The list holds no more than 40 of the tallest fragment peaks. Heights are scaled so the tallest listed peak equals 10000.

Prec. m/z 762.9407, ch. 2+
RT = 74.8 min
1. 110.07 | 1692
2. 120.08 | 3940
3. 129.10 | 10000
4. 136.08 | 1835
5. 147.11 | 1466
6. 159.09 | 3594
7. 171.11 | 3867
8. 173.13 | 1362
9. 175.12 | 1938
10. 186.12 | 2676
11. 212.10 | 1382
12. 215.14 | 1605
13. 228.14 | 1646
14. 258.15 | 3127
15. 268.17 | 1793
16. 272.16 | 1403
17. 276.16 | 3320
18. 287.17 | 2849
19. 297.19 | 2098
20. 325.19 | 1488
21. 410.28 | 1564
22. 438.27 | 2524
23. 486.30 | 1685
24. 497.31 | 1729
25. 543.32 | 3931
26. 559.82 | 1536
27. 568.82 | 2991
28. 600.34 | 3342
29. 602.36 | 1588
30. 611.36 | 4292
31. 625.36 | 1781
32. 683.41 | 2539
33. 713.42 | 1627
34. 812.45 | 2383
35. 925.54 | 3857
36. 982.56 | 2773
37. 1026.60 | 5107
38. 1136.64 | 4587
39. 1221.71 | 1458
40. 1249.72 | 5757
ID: TGKPLSVELGPGILGS - 0.99
Chemical formula: C68H117N17O22 | Calculated mass: 1523.8559 Da | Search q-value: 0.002 | Measured neutral mass: 1523.867 Da
Explained peaks: internal LG 171.11, internal GK 186.12, internal GPG 212.10, y3-H2O 258.15, internal LGP 268.17, y3 276.16, b3 287.17, internal LGPG 325.19, internal PGILG 438.27, b5 497.31, y6 543.32, b12-H2O(2+) 559.82, b12(2+) 568.82, y7 600.34, b13(2+) 625.36, b7 683.41, y8 713.42, b8 812.45, b9 925.54, b10 982.56, b12 1136.64, b13 1249.72

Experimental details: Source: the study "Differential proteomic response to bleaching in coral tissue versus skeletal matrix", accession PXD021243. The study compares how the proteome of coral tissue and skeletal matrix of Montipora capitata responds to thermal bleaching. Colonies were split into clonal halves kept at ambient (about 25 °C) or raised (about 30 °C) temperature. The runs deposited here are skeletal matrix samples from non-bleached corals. Experimental condition: organism: Montipora capitata; material: skeletal matrix; treatment: non-bleached. Cleavage enzyme: trypsin. Instrument: Q Exactive, HCD.